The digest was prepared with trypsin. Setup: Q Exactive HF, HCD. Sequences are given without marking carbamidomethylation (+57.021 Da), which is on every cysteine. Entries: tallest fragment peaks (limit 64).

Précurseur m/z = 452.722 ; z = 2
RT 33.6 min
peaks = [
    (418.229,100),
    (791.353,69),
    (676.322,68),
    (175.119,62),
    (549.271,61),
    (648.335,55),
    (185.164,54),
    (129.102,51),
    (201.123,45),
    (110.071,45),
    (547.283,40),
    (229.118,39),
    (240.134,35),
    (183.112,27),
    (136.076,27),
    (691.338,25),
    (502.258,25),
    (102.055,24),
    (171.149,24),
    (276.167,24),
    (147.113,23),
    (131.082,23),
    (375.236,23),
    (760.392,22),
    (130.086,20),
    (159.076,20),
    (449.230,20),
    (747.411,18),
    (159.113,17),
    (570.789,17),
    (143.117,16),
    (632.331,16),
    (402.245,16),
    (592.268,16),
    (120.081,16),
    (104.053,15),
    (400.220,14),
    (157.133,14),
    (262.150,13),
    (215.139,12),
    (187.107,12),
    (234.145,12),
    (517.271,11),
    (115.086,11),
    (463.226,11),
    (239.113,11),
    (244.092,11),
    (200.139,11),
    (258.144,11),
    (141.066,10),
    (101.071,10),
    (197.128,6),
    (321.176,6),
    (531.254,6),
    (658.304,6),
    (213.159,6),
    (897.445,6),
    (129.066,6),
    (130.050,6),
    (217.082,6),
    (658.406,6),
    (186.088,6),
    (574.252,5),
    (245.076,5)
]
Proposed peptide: LDEGDLSR (99%)
Formula: C36H61N11O16
Theoretical neutral mass: 903.4298 Da
Intensity explained: 26%
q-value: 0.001
Order not fixed by the main ion series: G4-D5
Fragment assignments: 102.055 (imm. E), 175.119 (y1), 201.123 (a2), 229.118 (b2), 262.150 (y2), 375.236 (y3), 547.283 (y5), 676.322 (y6), 791.353 (y7)
Further peaks fit a co-eluting peptide: ASVVMPSSK (2+), giving 147.113 (y1), 159.076 (b2), 234.145 (y2), 258.144 (b3), 321.176 (y3), 418.229 (y4), 549.271 (y5), 648.335 (y6)